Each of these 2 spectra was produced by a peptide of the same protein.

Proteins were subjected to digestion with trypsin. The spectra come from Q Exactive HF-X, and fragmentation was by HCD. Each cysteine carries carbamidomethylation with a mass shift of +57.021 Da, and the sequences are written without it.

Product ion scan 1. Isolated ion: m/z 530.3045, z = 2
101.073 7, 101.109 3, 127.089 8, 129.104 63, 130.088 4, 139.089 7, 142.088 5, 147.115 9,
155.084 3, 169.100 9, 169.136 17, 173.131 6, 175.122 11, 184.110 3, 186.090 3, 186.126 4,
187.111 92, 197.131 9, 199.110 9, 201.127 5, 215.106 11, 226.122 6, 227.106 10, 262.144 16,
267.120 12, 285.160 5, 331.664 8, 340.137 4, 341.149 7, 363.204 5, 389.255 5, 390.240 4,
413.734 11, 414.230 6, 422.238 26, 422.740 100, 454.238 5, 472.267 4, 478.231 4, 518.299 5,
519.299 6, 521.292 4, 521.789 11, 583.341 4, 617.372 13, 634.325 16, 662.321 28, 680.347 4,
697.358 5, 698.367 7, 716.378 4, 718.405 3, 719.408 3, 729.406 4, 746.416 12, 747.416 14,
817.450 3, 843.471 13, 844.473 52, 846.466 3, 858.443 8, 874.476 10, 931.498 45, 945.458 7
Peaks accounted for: 175.122 y1 +R, 389.255 y3 +TL, 518.299 y4 +E, 617.372 y5 +V, 746.416 y6 +E, 817.450 y7 +A, 874.476 y8 +G, 931.498 y9 +G, 186.126 b2 +KG, 169.100 b2-NH3, 226.122 b3-NH3, 101.109 a1, 521.292 p-H2O 2+, 521.789 p-NH3 2+
Leading candidate: KGGAEVETLR
Posterior probability: 0.99

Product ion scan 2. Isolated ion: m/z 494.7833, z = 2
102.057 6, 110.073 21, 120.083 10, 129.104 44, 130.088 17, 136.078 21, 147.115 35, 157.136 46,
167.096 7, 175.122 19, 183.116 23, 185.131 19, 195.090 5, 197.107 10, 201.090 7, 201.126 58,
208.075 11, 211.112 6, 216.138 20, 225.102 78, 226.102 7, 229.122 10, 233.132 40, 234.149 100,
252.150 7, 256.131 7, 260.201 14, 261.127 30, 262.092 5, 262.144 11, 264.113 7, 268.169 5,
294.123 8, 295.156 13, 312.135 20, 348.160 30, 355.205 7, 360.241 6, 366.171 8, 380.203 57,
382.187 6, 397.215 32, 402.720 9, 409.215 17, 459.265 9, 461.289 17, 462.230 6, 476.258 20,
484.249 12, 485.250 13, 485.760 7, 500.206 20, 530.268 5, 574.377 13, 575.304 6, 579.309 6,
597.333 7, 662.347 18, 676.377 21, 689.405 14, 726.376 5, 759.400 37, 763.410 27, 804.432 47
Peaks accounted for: 175.122 y1 +R, 360.241 y3 +GK, 461.289 y4 +T, 574.377 y5 +L, 689.405 y6 +D, 804.432 y7 +N[+0.9840], 402.720 y7 2+, 459.265 y8 2+ +L, 185.131 b2 +AL, 157.136 a2
Leading candidate: ALN[+0.9840]DLTGKR
Posterior probability: 0.99

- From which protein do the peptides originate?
  Small ribosomal subunit protein uS3 (rpsC, A0A1D2KUI7, Brochothrix thermosphacta).

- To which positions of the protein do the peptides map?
  KGGAEVETLR (78-87), ALNDLTGKR (89-97).

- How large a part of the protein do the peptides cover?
  The coverage comes to 19 of 220 residues, or 9%.